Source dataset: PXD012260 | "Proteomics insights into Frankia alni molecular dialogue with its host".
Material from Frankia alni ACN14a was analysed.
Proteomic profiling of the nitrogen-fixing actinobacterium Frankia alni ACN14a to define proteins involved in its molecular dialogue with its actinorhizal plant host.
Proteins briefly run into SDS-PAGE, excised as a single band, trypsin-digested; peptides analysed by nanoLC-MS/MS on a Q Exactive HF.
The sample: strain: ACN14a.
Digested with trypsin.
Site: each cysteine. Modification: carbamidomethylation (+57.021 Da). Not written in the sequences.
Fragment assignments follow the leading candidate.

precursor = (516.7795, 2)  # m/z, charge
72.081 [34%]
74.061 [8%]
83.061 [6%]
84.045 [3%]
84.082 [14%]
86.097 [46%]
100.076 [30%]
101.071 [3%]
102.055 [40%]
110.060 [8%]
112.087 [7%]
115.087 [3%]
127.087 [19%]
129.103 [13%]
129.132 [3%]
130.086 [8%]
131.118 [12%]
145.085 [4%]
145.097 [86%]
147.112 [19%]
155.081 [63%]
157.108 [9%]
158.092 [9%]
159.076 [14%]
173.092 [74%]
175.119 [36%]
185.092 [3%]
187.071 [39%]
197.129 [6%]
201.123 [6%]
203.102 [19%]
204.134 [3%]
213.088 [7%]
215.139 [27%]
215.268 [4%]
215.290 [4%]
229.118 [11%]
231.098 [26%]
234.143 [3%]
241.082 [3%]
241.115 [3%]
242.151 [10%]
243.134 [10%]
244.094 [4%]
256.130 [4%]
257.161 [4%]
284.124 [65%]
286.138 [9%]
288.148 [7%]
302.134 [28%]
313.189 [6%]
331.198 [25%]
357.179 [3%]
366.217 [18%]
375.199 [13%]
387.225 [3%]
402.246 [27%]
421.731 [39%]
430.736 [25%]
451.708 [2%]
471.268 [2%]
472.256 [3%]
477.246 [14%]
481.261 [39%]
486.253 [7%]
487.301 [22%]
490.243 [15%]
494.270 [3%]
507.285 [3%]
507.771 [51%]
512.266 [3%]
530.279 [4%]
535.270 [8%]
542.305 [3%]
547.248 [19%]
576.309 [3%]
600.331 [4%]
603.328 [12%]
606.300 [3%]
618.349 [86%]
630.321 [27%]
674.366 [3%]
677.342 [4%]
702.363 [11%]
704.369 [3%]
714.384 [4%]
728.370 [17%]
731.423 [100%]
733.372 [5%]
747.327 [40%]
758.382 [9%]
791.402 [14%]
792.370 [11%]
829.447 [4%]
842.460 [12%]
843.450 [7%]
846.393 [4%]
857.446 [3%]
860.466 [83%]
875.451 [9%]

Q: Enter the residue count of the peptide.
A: 9 residues.

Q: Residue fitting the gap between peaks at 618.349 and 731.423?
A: The gap equals 113.074 and corresponds to leucine or isoleucine (L/I), which has a residue mass of 113.084.

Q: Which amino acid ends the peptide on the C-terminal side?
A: K, lysine.

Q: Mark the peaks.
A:
74.061 immonium T
84.045 immonium E-H2O
84.082 immonium K-NH3
86.097 immonium L/I
102.055 immonium E
112.087 immonium R-NH3
129.103 y1-H2O
130.086 y1-NH3
145.097 a2
147.112 y1
155.081 b2-H2O
173.092 b2
185.092 internal PS
203.102 internal TE-CO
213.088 internal TE-H2O
215.139 internal EI-CO
231.098 internal TE
234.143 y2
243.134 internal EI
284.124 b3-H2O
288.148 internal MR
302.134 b3
313.189 y3-H2O
331.198 y3
366.217 y6^2+
421.731 y7-H2O^2+
430.736 y7^2+
472.256 y8-H2O^2+
481.261 y8^2+
487.301 y4
507.771 precursor-H2O^2+
530.279 internal EIMR
600.331 y5-H2O
618.349 y5
674.366 a6
702.363 b6
731.423 y6
842.460 y7-H2O
843.450 y7-NH3
860.466 y7

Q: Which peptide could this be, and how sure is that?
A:
- ATEIMRPSK, firm

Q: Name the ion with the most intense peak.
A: For m/z 731.423, the assignment is y6: the last 6 residues (IMRPSK), charge 1+.

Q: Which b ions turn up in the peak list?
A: b2, b3 and b6.